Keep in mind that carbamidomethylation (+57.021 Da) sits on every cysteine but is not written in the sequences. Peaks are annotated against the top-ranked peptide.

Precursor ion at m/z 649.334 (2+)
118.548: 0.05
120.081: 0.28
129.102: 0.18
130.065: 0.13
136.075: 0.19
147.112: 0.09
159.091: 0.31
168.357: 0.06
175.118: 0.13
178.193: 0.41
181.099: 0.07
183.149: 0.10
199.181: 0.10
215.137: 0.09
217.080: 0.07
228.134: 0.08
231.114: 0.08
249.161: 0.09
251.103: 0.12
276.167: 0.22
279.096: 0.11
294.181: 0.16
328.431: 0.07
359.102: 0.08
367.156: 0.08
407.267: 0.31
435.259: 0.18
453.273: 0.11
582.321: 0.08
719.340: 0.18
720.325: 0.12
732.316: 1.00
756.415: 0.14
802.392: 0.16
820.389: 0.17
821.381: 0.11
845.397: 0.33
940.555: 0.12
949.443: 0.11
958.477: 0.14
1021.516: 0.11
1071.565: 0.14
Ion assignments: y1+ = 175.118, y2+ = 276.167, y6+ = 732.316, y7+ = 845.397, y8+ = 958.477, y9+ = 1071.565, b4+ = 453.273, b4-H2O+ = 435.259
Ranked matches:
1. EPLLLPEDDTR | 99%
Modified residues: none
Chemical formula: C56H92N14O21
Monoisotopic mass: 1296.6561 Da
Matched intensity: 33%
Backbone bonds with an ion: 6 of 10
Observed mass: 1296.653 Da

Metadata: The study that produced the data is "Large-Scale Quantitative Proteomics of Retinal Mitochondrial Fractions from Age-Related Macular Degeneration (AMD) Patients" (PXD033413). Species: Homo sapiens. enzyme=trypsin. MS instrument: Orbitrap Fusion Lumos.